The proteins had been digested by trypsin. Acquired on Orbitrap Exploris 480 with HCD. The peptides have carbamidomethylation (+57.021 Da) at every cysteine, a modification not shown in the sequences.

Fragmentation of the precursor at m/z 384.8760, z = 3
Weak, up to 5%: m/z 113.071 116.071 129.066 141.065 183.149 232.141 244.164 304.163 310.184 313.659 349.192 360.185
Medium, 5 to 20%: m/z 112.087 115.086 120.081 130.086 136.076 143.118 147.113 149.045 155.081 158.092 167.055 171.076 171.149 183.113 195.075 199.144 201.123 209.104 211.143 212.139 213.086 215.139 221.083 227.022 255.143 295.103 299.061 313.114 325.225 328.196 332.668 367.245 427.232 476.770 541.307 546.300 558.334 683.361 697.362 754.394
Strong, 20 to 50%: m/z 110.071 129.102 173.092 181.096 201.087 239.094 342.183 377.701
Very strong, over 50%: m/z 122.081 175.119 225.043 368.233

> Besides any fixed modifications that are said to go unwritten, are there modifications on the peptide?
None to report.

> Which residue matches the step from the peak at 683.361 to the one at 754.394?
The gap equals 71.033 and corresponds to alanine (A), which has a residue mass of 71.037.

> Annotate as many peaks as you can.
imm H: 110.071
imm R-NH3: 112.087
y1-H2O+: 129.102
y1-NH3+: 130.086
y1+: 147.113
a2+: 173.092
b2+: 201.087
b6++: 304.163
y6++: 342.183
y7++: 377.701
y8++: 427.232
y9++: 476.770
y5+: 546.300
y6+: 683.361
y7+: 754.394

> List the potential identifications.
{"AEVVAHGRGEK": 0.99}

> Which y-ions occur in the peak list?
y1, y5, y6, y7, y8 and y9.

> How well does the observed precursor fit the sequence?
Compared with the calculated m/z (384.8755), the error amounts to +1.3 ppm.